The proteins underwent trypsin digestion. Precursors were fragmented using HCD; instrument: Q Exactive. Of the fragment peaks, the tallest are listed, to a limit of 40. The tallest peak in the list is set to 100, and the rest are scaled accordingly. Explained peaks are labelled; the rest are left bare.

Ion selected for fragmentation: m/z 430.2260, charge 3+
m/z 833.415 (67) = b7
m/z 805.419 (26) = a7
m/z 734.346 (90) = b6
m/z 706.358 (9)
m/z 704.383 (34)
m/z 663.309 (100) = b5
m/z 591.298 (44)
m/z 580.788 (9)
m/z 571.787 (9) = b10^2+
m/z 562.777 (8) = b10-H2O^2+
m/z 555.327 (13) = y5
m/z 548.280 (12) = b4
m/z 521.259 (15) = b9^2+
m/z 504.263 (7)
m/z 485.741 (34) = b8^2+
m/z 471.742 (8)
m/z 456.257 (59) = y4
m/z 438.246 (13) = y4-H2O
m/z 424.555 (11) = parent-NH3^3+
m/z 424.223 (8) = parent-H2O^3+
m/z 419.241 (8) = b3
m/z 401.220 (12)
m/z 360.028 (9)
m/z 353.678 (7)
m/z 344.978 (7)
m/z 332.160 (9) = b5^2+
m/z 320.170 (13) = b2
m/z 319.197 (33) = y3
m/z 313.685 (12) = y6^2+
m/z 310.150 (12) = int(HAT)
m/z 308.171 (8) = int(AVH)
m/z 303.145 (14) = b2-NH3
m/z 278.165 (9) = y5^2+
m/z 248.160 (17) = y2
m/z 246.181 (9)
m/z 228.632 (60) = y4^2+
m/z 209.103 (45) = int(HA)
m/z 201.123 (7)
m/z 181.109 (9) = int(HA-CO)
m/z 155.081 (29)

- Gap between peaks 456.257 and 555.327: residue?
  A residue mass of 99.068, that of valine (V), matches the observed gap of 99.070.

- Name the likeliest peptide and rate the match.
    YRVEDAVHATK | 0.99

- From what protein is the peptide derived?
  Chaperonin GroEL (groEL, O67943), residues 394 to 404.

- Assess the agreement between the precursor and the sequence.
  The m/z should be 430.2263 in theory, so the error is -0.8 ppm.

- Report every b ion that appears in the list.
  b2, b3, b4, b5, b6, b7, b8, b9 and b10.

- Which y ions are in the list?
  y2, y3, y4, y5 and y6.